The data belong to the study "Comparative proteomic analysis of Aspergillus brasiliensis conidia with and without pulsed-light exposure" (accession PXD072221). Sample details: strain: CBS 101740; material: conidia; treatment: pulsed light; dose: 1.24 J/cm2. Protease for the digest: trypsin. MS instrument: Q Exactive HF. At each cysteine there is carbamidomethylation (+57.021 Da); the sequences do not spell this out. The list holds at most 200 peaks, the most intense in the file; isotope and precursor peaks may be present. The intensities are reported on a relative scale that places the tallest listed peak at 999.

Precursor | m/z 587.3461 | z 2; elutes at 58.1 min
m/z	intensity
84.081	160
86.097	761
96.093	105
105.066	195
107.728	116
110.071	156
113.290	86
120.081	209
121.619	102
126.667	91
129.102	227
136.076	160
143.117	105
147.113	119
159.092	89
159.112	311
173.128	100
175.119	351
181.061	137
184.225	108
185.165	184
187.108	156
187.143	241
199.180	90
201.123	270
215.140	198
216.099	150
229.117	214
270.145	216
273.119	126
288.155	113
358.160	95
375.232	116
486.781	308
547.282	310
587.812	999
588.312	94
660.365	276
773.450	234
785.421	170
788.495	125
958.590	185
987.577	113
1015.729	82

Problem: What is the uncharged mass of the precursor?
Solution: The calculation (m/z − 1.00728) × 2 returns 1172.678 Da.

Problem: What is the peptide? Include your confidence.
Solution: SVTLLLGDTVR (high, 99%)

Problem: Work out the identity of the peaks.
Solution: 86.097 (L/I immonium), 175.119 (y1), 159.112 (a2), 547.282 (y5), 660.365 (y6), 773.450 (y7), 270.145 (b3-H2O), 187.108 (b2), 375.232 (y3), 288.155 (b3), 987.577 (y9)

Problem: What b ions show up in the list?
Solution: b2 and b3.

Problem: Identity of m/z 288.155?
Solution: m/z 288.155 = b3; the first 3 residues (SVT), charge 1+.

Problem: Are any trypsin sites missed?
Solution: Zero missed sites.

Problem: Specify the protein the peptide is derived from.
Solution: Sulfate adenylyltransferase (MET3, A0A1L9V2V9), residues 427 to 437.